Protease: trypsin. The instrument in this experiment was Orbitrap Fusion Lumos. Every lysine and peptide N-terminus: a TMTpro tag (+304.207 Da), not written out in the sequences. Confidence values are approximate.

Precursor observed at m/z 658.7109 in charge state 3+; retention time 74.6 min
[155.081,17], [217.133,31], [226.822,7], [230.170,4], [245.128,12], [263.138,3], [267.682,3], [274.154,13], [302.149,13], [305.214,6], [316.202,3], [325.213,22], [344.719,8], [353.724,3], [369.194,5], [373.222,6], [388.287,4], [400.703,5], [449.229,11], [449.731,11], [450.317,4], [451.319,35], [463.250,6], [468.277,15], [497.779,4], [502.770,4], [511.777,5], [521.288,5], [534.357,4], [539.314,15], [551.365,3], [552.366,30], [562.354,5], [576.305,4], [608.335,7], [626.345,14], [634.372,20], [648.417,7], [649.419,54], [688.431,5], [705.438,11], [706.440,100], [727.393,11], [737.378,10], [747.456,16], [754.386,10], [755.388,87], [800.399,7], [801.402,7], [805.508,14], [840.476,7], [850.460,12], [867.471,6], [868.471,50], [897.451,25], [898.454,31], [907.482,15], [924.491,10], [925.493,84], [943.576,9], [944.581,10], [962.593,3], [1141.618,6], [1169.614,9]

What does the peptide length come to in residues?
It has 13 residues.

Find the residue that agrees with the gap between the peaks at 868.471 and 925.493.
Here the gap is 57.022, a match for glycine (G) with its residue mass of 57.021.

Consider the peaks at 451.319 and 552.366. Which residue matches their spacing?
It works out to 101.047, which fits threonine (T) (residue mass 101.048).

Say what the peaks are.
y1 at 451.319 | y2 at 552.366 | y3 at 649.419 | y3++ at 325.213 | y4 at 706.440 | y4++ at 353.724 | y5 at 805.508 | b1 at 468.277 | b2 at 539.314 | b3 at 626.345 | b4 at 755.388 | b5 at 868.471 | b6 at 925.493 | b8 at 1169.614 | y2-H2O at 534.357 | y2-H2O++ at 267.682 | y4-H2O at 688.431 | y4-H2O++ at 344.719 | b3-H2O at 608.335 | b4-H2O at 737.378 | b5-H2O at 850.460 | b6-H2O at 907.482 | a4 at 727.393 | a5 at 840.476 | a8 at 1141.618 | internal-GP at 155.081 | internal-PF-CO at 217.133 | internal-PF at 245.128 | internal-GPF at 302.149 | whole tag at 305.214

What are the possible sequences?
{"YASEIGPFVGPTK": "confident, 99%"}
Likely co-fragmented peptide: ESILLTIPPGSQAGQR, 3+, precursor 657.71. Ions: b2 at 521.288 | b3 at 634.372 | b4 at 747.456 | y8 at 800.399 | y9 at 897.451